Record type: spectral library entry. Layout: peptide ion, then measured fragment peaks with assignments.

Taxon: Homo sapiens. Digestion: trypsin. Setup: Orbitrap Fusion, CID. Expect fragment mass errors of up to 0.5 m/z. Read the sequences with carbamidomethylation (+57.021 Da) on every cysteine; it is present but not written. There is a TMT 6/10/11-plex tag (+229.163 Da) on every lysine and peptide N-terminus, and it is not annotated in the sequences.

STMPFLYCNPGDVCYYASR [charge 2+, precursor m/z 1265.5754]
417.9 125 b2+
548.8 292 b3+
793.0 210 b5+
793.9 130 b5+ 13C
818.9 102 y6+
906.0 390 b6+
907.0 168 b6+ 13C
918.0 999 y7+
919.0 511 y7+ 13C
919.9 107
1069.1 300 b7+
1070.1 176 b7+ 13C
1083.4 145
1172.9 112
1187.1 514 y10+
1188.1 358 y10+ 13C
1189.1 119
1211.7 134
1217.8 100
1221.1 119
1224.6 123
1225.3 95
1225.9 108
1229.1 214
1230.1 121
1231.3 110
1233.2 123
1240.2 105
1242.7 95
1243.7 105
1244.9 135
1247.2 103
1247.7 114
1248.3 126
1295.4 138
1301.1 318 y11+
1302.2 148 y11+ 13C
1302.7 99
1320.8 108
1323.9 103
1330.3 113
1341.4 102
1343.3 405 b9+
1344.3 432
1345.3 265
1370.7 98
1461.3 304 y12+
1462.3 285 y12+ 13C
1463.1 100
1465.1 109
1540.3 101
1595.5 99
1612.4 483 b12+
1613.4 481 b12+ 13C
1614.4 192
1624.4 372 y13+
1625.3 269 y13+ 13C
1626.3 110
1711.4 96 b13+
1737.4 187 y14+
1738.4 158 y14+ 13C
1981.6 444 y16+
1982.6 574 y16+ 13C
1983.6 272
ID confidence: firm